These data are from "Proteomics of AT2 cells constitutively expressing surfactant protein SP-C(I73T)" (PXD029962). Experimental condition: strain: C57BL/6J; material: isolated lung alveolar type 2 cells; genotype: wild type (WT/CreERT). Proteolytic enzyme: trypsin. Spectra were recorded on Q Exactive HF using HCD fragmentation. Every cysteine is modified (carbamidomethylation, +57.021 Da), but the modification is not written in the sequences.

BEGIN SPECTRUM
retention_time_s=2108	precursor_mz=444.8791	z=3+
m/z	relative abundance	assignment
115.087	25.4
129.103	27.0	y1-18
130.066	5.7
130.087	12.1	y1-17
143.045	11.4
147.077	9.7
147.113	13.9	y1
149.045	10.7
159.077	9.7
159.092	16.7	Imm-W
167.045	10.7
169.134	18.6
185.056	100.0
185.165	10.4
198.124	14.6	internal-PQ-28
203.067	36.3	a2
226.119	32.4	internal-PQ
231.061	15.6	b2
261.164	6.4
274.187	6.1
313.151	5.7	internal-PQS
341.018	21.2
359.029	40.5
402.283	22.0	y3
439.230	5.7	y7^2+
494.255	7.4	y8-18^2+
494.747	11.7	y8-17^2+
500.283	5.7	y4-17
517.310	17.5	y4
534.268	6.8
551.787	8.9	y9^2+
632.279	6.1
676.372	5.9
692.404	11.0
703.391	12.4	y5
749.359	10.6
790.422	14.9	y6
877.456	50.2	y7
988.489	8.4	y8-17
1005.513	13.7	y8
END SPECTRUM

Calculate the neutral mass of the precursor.
1331.615 Da, i.e. (m/z − 1.00728) × 3.

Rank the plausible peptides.
DDPQSSWDRVK
Certainty: high, 99%

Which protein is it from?
Apolipoprotein A-I (APOA1, P15497, Bos taurus), residues 25 to 35.

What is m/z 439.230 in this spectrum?
The peak at m/z 439.230 is assigned to y7^2+, which represents the last 7 residues (SSWDRVK), charge 2+.

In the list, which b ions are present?
b2.

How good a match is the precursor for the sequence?
Calc. m/z 444.8775, error +3.7 ppm.